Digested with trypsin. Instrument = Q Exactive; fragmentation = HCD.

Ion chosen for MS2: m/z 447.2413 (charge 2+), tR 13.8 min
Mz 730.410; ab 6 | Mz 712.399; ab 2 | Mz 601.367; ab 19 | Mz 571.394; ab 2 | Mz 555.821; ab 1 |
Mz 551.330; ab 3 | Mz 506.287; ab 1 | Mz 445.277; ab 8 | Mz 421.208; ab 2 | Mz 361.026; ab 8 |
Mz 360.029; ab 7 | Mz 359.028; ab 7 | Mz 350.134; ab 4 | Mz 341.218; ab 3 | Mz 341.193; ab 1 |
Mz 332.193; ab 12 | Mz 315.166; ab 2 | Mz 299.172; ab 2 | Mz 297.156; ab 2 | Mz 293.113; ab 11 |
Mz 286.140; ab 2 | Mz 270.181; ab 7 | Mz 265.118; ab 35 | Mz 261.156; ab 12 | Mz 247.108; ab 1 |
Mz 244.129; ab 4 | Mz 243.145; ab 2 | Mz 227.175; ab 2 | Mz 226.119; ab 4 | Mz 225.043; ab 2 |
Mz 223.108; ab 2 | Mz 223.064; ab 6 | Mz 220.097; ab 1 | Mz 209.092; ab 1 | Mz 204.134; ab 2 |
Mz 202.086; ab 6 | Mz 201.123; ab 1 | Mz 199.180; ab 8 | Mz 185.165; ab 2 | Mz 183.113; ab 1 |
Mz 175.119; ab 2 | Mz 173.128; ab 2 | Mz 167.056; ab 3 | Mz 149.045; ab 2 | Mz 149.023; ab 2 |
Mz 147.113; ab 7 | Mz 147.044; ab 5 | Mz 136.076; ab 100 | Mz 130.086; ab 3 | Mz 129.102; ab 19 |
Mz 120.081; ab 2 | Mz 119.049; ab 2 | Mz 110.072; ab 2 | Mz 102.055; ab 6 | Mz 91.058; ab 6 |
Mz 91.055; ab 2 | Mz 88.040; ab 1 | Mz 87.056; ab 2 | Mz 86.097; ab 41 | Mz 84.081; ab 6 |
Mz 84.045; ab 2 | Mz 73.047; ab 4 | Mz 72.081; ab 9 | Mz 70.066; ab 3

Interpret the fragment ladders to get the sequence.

For the precursor at m/z 447.2413 in charge state 2+, the neutral mass is 892.468 Da.

y-ion ladder, read starting at the C-terminus, from H2O plus a proton (19.018):
y1 147.113: +128.095 = K
y2 261.156: +114.043 = N
y3 332.193: +71.037 = A
y4 445.277: +113.084 = L/I
y? 601.367: +156.090 = tentatively R, or G + V, order unknown
y? 730.410: +129.043 = E
Last y ion to whole peptide (MH+): 163.07 = Y

Here is the b series, read from the N-terminus and starting from a proton (1.007):
b2 293.113: +292.106 = tentatively E + Y, order unknown
b3 350.134: +57.021 = G

The complement of y 445.277 lies 99.07 from b 350.134: V

Assigned peptide YEGVIANK, theoretical mass 892.465 Da. Note that the steps do not separate L from I.

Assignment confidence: secure
Peaks accounted for: {"72.081": "imm(V)", "84.045": "imm(E-H2O)", "84.081": "imm(K-NH3)", "86.097": "imm(L/I)", "87.056": "imm(N)", "102.055": "imm(E)", "129.102": "y1-H2O", "130.086": "y1-NH3", "136.076": "imm(Y)", "147.113": "y1", "243.145": "y2-H2O", "244.129": "y2-NH3", "261.156": "y2", "265.118": "a2", "270.181": "GVI internal", "286.140": "EGV internal", "293.113": "b2", "299.172": "IAN internal", "315.166": "y3-NH3", "332.193": "y3", "341.218": "GVIA internal", "350.134": "b3", "445.277": "y4", "601.367": "y6", "712.399": "y7-H2O", "730.410": "y7"}